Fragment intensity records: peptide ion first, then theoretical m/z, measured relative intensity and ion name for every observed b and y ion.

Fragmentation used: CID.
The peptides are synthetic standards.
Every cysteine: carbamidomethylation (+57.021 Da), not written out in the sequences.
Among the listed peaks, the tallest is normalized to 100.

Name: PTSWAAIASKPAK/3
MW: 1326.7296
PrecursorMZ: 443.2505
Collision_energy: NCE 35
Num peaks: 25
147.113 5 y1
199.108 14 b2
265.668 4 y5++
286.140 3 b3
301.187 28 y6++
315.203 19 y3
357.729 25 y7++
393.248 12 y8++
428.766 16 y9++
472.219 4 b4
507.274 3 b10++
521.806 17 y10++
530.330 55 y5
543.256 22 b5
565.322 96 y11++
591.319 4 b12++
601.367 100 y6
614.293 77 b6
615.846 80 y12++
714.451 24 y7
727.377 19 b7
785.488 7 y8
798.414 3 b8
856.525 4 y9
1013.541 2 b10

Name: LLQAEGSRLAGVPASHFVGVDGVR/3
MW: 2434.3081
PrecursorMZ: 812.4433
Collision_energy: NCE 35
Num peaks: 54
331.209 28 y3
355.234 3 b3
426.271 3 b4
428.238 3 b8++
446.236 4 y4
484.780 3 b9++
493.264 15 y9++
520.298 3 b10++
536.780 12 y10++
545.304 5 y5
548.809 12 b11++
555.314 2 b5
572.299 3 y11++
598.343 6 b12++
602.326 37 y6
612.335 7 b6
620.825 100 y12++
646.870 3 b13++
670.359 4 y13++
682.388 5 b14++
698.870 5 y14++
699.367 8 b7
701.394 44 y7
725.904 2 b15++
734.389 6 y15++
790.931 11 y16++
794.434 39 b16++
848.462 43 y8
855.468 8 b8
867.968 34 b17++
868.981 14 y17++
912.497 4 y18++
917.502 26 b18++
941.008 26 y19++
946.013 5 b19++
968.552 6 b9
985.521 14 y9
995.547 6 b20++
1005.529 17 y20++
1039.589 9 b10
1041.048 20 y21++
1053.061 45 b21++
1072.553 10 y10
1081.571 3 b22++
1096.611 25 b11
1105.077 22 y22++
1131.105 5 b23++
1143.591 6 y11
1161.619 3 y23++
1195.679 77 b12
1240.643 37 y12
1363.769 7 b14
1396.733 1 y14
1450.801 10 b15

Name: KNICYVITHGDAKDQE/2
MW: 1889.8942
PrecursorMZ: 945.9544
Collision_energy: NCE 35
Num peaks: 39
356.229 3 b3
391.146 2 y3
496.765 2 b8++
500.720 3 y9++
516.260 2 b4
519.241 5 y4
557.262 3 y10++
565.295 2 b9++
590.278 17 y5
593.805 2 b10++
651.319 7 b11++
679.323 6 b5
686.838 7 b12++
688.328 4 y12++
705.305 4 y6
750.885 12 b13++
762.326 17 y7
768.343 4 y13++
778.392 13 b6
808.398 31 b14++
824.885 8 y14++
872.428 100 b15++
881.907 80 y15++
891.476 23 b7
899.385 22 y8
992.523 13 b8
1000.433 26 y9
1113.517 17 y10
1129.582 17 b9
1186.604 3 b10
1212.585 8 y11
1301.631 19 b11
1372.668 11 b12
1375.649 8 y12
1500.763 4 b13
1535.679 5 y13
1615.790 7 b14
1648.764 3 y14
1762.807 3 y15

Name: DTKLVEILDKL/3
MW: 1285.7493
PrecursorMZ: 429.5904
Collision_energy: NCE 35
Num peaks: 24
132.102 8 y1
217.082 6 b2
244.658 25 y4++
260.197 6 y2
279.168 6 b5++
301.200 72 y5++
343.690 47 b6++
345.177 13 b3
365.721 34 y6++
375.224 55 y3
400.232 96 b7++
415.255 34 y7++
456.774 21 b8++
458.261 6 b4
471.797 6 y8++
488.308 100 y4
514.287 4 b9++
535.845 15 y9++
557.329 15 b5
578.335 32 b10++
601.392 30 y5
686.372 51 b6
730.435 6 y6
799.456 19 b7

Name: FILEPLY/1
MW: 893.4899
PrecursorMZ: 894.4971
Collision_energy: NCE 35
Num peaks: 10
261.160 1 b2
295.165 6 y2
374.244 6 b3
392.218 100 y3
503.286 24 b4
521.261 10 y4
600.339 4 b5
634.345 7 y5
713.423 36 b6
747.429 1 y6

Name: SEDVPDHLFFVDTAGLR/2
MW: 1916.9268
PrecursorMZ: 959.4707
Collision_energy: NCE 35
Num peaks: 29
332.109 13 b3
345.224 2 y3
416.262 2 y4
431.177 3 b4
517.309 35 y5
632.336 20 y6
638.346 17 y11++
643.257 2 b6
695.859 1 y12++
701.320 3 b12++
731.405 16 y7
744.386 92 y13++
780.316 11 b7
793.920 100 y14++
851.433 22 y15++
878.473 47 y8
893.400 24 b8
1025.542 89 y9
1040.468 16 b9
1138.625 41 y10
1187.537 8 b10
1275.684 25 y11
1286.605 14 b11
1390.711 7 y12
1401.632 32 b12
1487.764 77 y13
1502.680 1 b13
1573.717 3 b14
1743.822 4 b16